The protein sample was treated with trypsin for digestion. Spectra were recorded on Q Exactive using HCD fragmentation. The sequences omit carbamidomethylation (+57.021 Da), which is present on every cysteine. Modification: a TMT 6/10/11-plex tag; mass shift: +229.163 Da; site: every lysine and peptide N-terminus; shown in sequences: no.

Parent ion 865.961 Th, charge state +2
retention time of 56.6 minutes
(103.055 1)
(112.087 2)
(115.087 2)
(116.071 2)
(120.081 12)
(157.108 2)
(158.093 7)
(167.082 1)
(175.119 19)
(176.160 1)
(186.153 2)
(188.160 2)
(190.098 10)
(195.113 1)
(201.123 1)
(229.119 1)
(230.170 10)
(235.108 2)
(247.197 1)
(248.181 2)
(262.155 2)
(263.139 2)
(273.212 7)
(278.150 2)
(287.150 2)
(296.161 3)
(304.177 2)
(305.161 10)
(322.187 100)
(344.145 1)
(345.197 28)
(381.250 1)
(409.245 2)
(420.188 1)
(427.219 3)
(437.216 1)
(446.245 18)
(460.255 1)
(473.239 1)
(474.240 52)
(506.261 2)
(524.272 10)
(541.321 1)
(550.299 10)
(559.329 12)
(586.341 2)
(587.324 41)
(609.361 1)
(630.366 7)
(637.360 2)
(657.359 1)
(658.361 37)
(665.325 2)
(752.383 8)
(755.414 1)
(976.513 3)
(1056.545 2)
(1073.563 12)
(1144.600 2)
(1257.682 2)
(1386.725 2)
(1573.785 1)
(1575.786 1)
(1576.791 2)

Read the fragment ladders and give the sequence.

The 2+ precursor at m/z 865.961 corresponds to a neutral mass of 1729.907 Da.

y ions in order from the C-terminus, measured from water plus a proton (19.018):
y1 175.119: +156.101 = R
y2 322.187: +147.068 = F
y3 437.216: +115.029 = D
y4 550.299: +113.083 = L/I
y5 665.325: +115.026 = D
y(n) 976.513: +311.188 = a gap, not read here
y(n) 1073.563: +97.050 = P
y(n) 1144.600: +71.037 = A
y(n) 1257.682: +113.082 = L/I
y(n) 1386.725: +129.043 = E
From the last y ion to the intact peptide (MH+): 344.19 = D with the terminal +229.16

b ladder as read from the N-terminus, with a proton (1.007) as the base:
b1 345.197: +344.190 = D with the terminal +229.16
b2 474.240: +129.043 = E
b3 587.324: +113.084 = L/I
b4 658.361: +71.037 = A
b5 755.414: +97.053 = P

These steps get as far as DELAP<gap 311.188>DLDFR, leaving the gaps open. L stands for leucine or isoleucine, which have the same mass.

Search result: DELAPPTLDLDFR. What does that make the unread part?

311.188 = PTL (calculated 311.185)
The whole peptide comes to 1729.909 Da, against 1729.907 measured.

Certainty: 0.99
Identified fragments: 112.087 is immonium R-NH3 | 120.081 is immonium F | 157.108 is y1-H2O | 158.093 is y1-NH3 | 175.119 is y1 | 195.113 is internal PP | 201.123 is internal LD-CO | 229.119 is internal LD | 230.170 is whole tag | 278.150 is internal PPT-H2O | 296.161 is internal PPT | 304.177 is y2-H2O | 305.161 is y2-NH3 | 322.187 is y2 | 344.145 is internal DLD | 345.197 is b1 | 409.245 is internal PPTL | 420.188 is y3-NH3 | 427.219 is internal PTLD | 437.216 is y3 | 446.245 is a2 | 474.240 is b2 | 524.272 is internal PPTLD | 550.299 is y4 | 559.329 is a3 | 587.324 is b3 | 630.366 is a4 | 637.360 is internal PPTLDL | 658.361 is b4 | 665.325 is y5 | 755.414 is b5 | 976.513 is y8 | 1056.545 is y9-NH3 | 1073.563 is y9 | 1144.600 is y10 | 1257.682 is y11 | 1386.725 is y12